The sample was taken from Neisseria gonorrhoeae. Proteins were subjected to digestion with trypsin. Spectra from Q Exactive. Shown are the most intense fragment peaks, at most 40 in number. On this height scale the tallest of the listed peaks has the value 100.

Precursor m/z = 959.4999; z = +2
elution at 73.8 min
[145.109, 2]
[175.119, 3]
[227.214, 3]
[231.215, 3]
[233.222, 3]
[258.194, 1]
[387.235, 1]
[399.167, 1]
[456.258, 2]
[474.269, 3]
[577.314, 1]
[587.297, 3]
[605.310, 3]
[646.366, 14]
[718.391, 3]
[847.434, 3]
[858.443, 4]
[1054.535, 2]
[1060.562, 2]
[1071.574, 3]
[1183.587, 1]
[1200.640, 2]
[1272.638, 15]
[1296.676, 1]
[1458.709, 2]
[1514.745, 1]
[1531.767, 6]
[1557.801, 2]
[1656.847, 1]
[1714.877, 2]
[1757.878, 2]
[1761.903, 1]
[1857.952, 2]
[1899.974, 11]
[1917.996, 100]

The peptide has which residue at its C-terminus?
Arginine [R].

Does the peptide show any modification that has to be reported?
Yes, modified as follows: an iTRAQ 4-plex tag on the N-terminus.

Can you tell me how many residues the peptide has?
Peptide length = 15 residues.

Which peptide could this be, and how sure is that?
[iTRAQ4plex]-LESMIEGRPDWVVSR 0.99

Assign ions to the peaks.
175.119 [y1+], 646.366 [y5+], 858.443 [y7+], 1071.574 [y9+], 1531.767 [y13+], 258.194 [b1+], 387.235 [b2+], 474.269 [b3+], 605.310 [b4+], 718.391 [b5+], 847.434 [b6+], 1060.562 [b8+], 1272.638 [b10+], 1458.709 [b11+], 1557.801 [b12+], 1656.847 [b13+], 1054.535 [y9-NH3+], 1183.587 [y10-NH3+], 1296.676 [y11-NH3+], 1514.745 [y13-NH3+], 456.258 [b3-H2O+], 587.297 [b4-H2O+], 577.314 [a4+], 1917.996 [p+], 399.167 [int PDW], 145.109 [intact tag]

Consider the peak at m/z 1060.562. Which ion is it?
The signal at m/z 1060.562 is annotated b8+: the first 8 residues (LESMIEGR), charge 1+.

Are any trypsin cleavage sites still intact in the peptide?
Missed cleavages: none.